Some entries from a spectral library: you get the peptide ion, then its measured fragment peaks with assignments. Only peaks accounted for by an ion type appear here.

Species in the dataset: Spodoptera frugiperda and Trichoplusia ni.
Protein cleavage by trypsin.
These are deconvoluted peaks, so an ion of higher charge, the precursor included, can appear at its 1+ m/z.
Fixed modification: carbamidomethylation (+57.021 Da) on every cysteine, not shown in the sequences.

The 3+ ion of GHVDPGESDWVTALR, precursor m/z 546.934
110.072 28 imm. H
155.082 5 internal-PG
157.134 9 internal-AL-28
158.093 11 y1-17
159.092 100 imm. W
167.093 7 a2
173.092 9 internal-TA
173.129 5 internal-VT-28
175.119 61 y1
183.113 6 internal-VT-18
185.092 5 internal-DP-28
185.129 5 internal-AL
189.087 10 internal-ES-28
195.088 44 b2
199.072 16 internal-ES-18
201.124 8 internal-VT
203.066 7 internal-SD
213.087 10 internal-DP
217.082 12 internal-ES
271.177 13 y2-17
288.203 13 y2
294.156 22 b3
342.214 5 y3-17
359.240 17 y3
409.183 47 b4
460.288 97 y4
486.183 14 internal-PGESD
559.357 62 y5
563.256 20 b6
692.299 14 b7
728.412 7 y6-17
745.437 23 y6
860.464 7 y7
894.356 19 b9
947.499 6 y8
1080.440 6 b10
Assignment confidence: 99%

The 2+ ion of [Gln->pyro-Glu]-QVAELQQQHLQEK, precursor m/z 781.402
110.072 29 imm. H
129.102 100 y1-18
130.086 37 y1-17
147.113 73 y1
183.113 27 a2
211.107 9 b2
254.149 16 a3
258.145 34 y2-18
276.155 27 y2
282.145 70 b3
314.168 24 internal-AEL
383.193 17 a4
386.204 21 y3-18
387.187 27 y3-17
404.213 22 y3
411.187 97 b4
507.266 7 internal-QQHL
508.254 9 internal-HLQE
517.299 36 y4
522.239 15 internal-QQQH
524.272 18 b5
654.358 45 y5
763.361 19 b7-17
892.463 13 y7-18
893.448 33 y7-17
910.477 27 y7
1020.524 8 y8-18
1021.509 58 y8-17
1038.533 22 y8
1045.510 11 b9
1151.619 37 y9
Assignment confidence: 99%

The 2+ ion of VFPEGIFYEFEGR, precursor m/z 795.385
112.087 2 imm. R-17
120.081 65 imm. F
136.076 4 imm. Y
143.118 3 internal-GI-28
157.108 1 y1-18
158.093 3 y1-17
171.113 1 internal-GI
175.119 10 y1
187.071 3 internal-EG
199.108 52 internal-PE-28
215.114 3 y2-17
217.133 3 internal-FP-28
219.149 51 a2
227.103 51 internal-PE
232.140 28 y2
245.129 4 internal-FP
247.144 11 b2
249.124 1 internal-EF-28
277.118 3 internal-EF
282.145 3 internal-EGI-18
283.144 4 internal-FY-28
284.124 72 internal-PEG
293.112 3 internal-YE
300.155 2 internal-EGI
311.139 3 internal-FY
318.181 3 internal-GIF
361.183 5 y3
374.171 2 internal-FPE
397.208 21 internal-PEGI
431.193 3 internal-FPEG
440.181 5 internal-FYE
491.226 3 y4-17
508.251 22 y4
544.278 6 internal-PEGIF
569.223 1 internal-YEFE
619.278 5 y5-18
637.293 20 y5
707.340 2 internal-PEGIFY
783.336 2 y6-17
800.357 44 y6
930.396 2 y7-17
947.425 100 y7
1060.508 13 y8
1100.511 2 y9-17
1117.531 82 y9
1228.561 6 y10-18
1246.573 39 y10
1325.613 3 y11-18
1343.627 64 y11
1490.694 1 y12
Assignment confidence: 99%

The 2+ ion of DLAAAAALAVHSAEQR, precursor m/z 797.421
110.072 31 imm. H
115.087 6 internal-AA-28
143.082 12 internal-AA
157.134 5 internal-LA-28
158.092 5 y1-17
171.113 5 internal-AV
175.119 39 y1
185.129 8 internal-LA
201.123 100 a2
214.119 21 internal-AAA
229.118 78 b2
240.098 10 internal-EQ-18
256.164 16 internal-LAA
258.109 21 internal-EQ
285.155 18 internal-AAAA
300.156 93 b3
303.178 36 y2
327.202 12 internal-LAAA
329.146 15 internal-AEQ
343.197 9 a4
371.193 51 b4
414.238 10 a5
432.220 5 y3
442.230 36 b5
485.274 4 a6
495.255 6 b6-18
503.258 12 y4
513.268 39 b6
566.291 5 b7-18
584.306 27 b7
590.290 30 y5
697.389 7 b8
710.320 6 y6-17
727.349 71 y6
768.422 7 b9
826.417 53 y7
880.433 5 y8-17
897.454 95 y8
1010.539 82 y9
1064.556 5 y10-17
1081.577 83 y10
1152.613 77 y11
1223.651 64 y12
1294.687 32 y13
1365.723 9 y14
Assignment confidence: 99%